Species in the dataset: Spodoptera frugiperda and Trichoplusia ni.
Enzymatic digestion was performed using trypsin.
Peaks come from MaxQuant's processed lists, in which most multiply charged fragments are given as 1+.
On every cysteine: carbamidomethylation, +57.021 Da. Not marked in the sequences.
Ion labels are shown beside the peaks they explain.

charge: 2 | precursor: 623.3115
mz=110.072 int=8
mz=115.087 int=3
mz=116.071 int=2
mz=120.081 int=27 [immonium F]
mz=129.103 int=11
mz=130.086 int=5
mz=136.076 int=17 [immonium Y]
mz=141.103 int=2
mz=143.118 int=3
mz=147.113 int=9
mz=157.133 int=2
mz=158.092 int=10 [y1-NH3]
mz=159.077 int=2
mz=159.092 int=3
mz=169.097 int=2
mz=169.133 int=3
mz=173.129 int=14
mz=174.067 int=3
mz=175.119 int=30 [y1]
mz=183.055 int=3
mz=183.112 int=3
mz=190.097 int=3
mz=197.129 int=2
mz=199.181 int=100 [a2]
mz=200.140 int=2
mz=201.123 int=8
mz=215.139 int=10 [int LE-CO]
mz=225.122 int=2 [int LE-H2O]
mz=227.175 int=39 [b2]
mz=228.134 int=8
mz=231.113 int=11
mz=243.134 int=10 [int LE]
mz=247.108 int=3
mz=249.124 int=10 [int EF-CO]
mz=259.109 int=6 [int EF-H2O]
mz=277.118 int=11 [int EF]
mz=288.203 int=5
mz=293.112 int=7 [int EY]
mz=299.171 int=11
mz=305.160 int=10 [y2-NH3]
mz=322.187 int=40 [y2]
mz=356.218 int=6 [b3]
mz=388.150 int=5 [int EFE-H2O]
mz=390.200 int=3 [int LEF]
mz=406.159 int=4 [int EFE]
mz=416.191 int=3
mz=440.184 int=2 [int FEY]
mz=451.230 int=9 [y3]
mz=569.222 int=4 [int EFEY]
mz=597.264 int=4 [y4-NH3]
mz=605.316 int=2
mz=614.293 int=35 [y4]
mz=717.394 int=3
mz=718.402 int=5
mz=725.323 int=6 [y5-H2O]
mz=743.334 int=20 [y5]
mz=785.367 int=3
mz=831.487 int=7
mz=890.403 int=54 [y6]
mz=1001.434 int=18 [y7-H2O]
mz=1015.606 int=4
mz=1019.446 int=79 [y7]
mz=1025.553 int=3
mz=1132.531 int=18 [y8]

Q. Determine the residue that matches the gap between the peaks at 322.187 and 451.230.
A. Between the peaks lies a gap of 129.043, matching glutamate (E), for which the residue mass is 129.043.

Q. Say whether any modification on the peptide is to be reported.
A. No, none.

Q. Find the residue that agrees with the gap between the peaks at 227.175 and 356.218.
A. They sit 129.043 apart, and that matches glutamate (E) (residue mass 129.043).

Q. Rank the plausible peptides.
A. LLEFEYEFR (0.99)

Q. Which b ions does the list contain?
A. b2 and b3.

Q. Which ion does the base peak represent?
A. m/z 199.181 is due to a2, that is, the first 2 residues (LL), charge 1+, minus CO.

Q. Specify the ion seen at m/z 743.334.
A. Peak at m/z 743.334, assigned y5: the last 5 residues (EYEFR), charge 1+.

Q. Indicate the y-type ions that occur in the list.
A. y1, y2, y3, y4, y5, y6, y7 and y8.